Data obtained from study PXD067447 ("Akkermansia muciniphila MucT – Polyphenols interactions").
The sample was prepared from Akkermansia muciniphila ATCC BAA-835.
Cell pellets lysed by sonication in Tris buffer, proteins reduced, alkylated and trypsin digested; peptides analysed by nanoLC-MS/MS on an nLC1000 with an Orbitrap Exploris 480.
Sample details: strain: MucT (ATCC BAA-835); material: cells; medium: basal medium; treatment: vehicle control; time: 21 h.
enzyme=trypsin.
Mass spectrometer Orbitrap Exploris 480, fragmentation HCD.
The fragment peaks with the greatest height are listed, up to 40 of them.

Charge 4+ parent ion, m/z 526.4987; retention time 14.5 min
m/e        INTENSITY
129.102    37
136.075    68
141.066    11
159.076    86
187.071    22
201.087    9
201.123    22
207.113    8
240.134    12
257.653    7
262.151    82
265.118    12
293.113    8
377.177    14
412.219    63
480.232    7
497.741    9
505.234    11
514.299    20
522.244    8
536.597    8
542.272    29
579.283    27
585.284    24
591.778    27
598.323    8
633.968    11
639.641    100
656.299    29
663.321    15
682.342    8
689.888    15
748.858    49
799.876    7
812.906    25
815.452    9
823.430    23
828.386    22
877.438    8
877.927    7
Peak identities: y2 +SR at 262.151; y3 +D at 377.177; y4 +Q at 505.234; y10++ at 591.778; y11++ +E at 656.299; y13++ +GK at 748.858; y14++ +K at 812.906; y14+++ at 542.272; y15+++ +E at 585.284; y16+++ +Y at 639.641; y17+++ +A at 663.321; y17++++ at 497.741; b2 +DA at 187.071; b14++ at 799.876; a2 at 159.076; precursor-NH3++++ at 522.244; internal-YE-CO at 265.118; internal-YE at 293.113; Imm-Y at 136.075
Suggested sequence: DAYEKGKETARDAYQDSR (prob. 0.99)
Chemical formula: C87H135N27O34 | Calculated monoisotopic mass: 2101.9665 Da | Matched intensity: 65% | Backbone bonds with an ion: 10 of 17 | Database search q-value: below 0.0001 | Protein match: Late embryogenesis abundant protein (Amuc_0882, B2UQI0) | Residues: 68-85 | Protein's organism: Akkermansia muciniphila | Measured neutral mass: 2101.966 Da